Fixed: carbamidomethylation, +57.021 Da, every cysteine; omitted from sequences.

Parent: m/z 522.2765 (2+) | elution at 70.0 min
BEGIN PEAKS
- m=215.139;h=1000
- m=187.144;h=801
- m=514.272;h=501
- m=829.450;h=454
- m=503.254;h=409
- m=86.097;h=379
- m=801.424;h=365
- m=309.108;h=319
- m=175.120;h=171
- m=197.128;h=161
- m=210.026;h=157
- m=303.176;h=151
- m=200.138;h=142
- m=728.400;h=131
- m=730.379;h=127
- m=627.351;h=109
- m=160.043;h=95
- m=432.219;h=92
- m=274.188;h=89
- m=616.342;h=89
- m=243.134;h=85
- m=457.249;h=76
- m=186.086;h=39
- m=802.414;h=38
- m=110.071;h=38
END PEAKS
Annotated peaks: 175.12 is y1, 303.18 is y2, 432.22 is y3, 503.25 is y4, 616.34 is y5, 730.38 is y6, 801.42 is y7, 243.13 is b2, 215.14 is a2, 186.09 is internal AN, 86.10 is L/I immonium
Interpretation: EIANLAEQR
Reliability: high
Formula: C43H74N14O16
Monoisotopic mass: 1042.5407 Da
Precursor error: -2.2 ppm
Cleavages seen: 7 of 8
Measured neutral mass: 1042.538 Da

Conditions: The biological source of the sample is Pseudomonas putida KT2440. Conditions of this sample: strain: PaW85 (KT2440 isogenic); material: whole cells; genotype: rluA deletion; medium: M9 glucose + casamino acids; time: mid-log phase. Digest: trypsin. The mass spectrometer was LTQ Orbitrap XL.